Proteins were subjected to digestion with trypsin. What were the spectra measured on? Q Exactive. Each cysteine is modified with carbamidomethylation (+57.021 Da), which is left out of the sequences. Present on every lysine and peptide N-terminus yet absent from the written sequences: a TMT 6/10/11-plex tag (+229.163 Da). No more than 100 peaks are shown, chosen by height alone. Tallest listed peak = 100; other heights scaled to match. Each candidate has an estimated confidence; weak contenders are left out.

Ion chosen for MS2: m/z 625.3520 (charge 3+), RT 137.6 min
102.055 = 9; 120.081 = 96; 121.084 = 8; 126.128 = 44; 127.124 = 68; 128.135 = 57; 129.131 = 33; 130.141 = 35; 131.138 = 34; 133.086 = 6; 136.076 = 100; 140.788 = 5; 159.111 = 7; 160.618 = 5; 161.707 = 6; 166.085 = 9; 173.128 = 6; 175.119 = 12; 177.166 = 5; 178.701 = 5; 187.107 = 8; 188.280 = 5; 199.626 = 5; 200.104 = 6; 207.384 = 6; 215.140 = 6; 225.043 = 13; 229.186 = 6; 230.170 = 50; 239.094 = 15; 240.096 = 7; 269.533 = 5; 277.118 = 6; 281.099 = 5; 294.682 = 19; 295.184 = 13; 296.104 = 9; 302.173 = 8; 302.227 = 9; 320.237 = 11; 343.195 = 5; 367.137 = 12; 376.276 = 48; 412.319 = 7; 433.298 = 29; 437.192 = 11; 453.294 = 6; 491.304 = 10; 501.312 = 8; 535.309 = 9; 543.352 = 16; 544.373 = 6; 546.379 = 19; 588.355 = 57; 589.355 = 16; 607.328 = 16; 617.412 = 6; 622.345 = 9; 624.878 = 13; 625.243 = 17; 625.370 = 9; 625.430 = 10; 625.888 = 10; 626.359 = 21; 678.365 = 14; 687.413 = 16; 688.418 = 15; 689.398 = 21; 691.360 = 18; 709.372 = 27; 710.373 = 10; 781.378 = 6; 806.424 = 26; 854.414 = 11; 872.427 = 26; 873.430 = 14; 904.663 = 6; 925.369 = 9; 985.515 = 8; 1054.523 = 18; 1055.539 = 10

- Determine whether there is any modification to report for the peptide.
  None to report.

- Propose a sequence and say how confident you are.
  {"YAASSYLSLTPDK": "fairly confident, 85%", "something else": "doubtful, 15%"}

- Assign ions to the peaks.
  126.13 (reporter ion), 127.12 (reporter ion), 128.14 (reporter ion), 129.13 (reporter ion), 130.14 (reporter ion), 131.14 (reporter ion), 136.08 (imm(Y)), 215.14 (int. LT), 230.17 (cleaved tag), 294.68 (y3²⁺), 295.18 (y3²⁺ iso1), 302.17 (int. SLT), 376.28 (y1), 491.30 (y2), 535.31 (b3), 588.36 (y3), 589.36 (y3 iso1), 622.35 (b4), 689.40 (y4), 691.36 (b5-H2O), 709.37 (b5), 710.37 (b5 iso1), 854.41 (b6-H2O), 872.43 (b6), 873.43 (b6 iso1), 985.52 (b7)

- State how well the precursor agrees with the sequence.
  Theory gives m/z 625.3486; the error is then +5.5 ppm.